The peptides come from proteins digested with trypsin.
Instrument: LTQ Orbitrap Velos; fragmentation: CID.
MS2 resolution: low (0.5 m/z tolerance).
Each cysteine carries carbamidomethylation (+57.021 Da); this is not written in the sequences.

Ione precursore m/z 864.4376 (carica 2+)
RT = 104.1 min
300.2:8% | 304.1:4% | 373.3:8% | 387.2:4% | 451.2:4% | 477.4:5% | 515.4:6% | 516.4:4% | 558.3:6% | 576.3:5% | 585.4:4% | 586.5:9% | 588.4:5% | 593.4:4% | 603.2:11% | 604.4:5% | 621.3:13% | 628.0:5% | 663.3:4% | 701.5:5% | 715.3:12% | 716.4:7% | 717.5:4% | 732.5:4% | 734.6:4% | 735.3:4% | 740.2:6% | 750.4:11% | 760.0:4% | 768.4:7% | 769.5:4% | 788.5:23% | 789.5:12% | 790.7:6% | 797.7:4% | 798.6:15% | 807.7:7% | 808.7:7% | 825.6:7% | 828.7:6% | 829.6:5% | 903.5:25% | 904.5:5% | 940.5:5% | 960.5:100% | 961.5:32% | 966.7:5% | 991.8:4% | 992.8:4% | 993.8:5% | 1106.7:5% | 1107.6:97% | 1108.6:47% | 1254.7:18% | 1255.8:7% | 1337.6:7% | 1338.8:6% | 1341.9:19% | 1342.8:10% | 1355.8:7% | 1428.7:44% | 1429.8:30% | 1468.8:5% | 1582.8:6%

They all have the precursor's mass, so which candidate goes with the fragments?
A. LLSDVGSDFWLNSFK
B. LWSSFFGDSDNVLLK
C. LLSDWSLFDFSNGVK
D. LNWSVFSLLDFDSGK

LWSSFFGDSDNVLLK, candidate B. Looking at matched b and y ions, we get 2 for A, 21 for B, 1 for C and 1 for D.

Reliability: secure, 99%
Assignments:
* 373.3 = y3
* 586.5 = y5
* 701.5 = y6
* 788.5 = y7
* 903.5 = y8
* 960.5 = y9
* 1107.6 = y10
* 1254.7 = y11
* 628.0 = y11++
* 1341.9 = y12
* 1428.7 = y13
* 715.3 = y13++
* 300.2 = b2
* 387.2 = b3
* 621.3 = b5
* 768.4 = b6
* 940.5 = b8
* 1468.8 = b13
* 603.2 = b5-H2O
* 750.4 = b6-H2O
* 1337.6 = b12-H2O
* 593.4 = a5
* 604.4 = b5-H2O M+1
* 769.5 = b6 M+1
* 789.5 = y7 M+1
* 904.5 = y8 M+1
* 961.5 = y9 M+1
* 1108.6 = y10 M+1
* 1255.8 = y11 M+1
* 1338.8 = b12-H2O M+1
* 1342.8 = y12 M+1
* 1429.8 = y13 M+1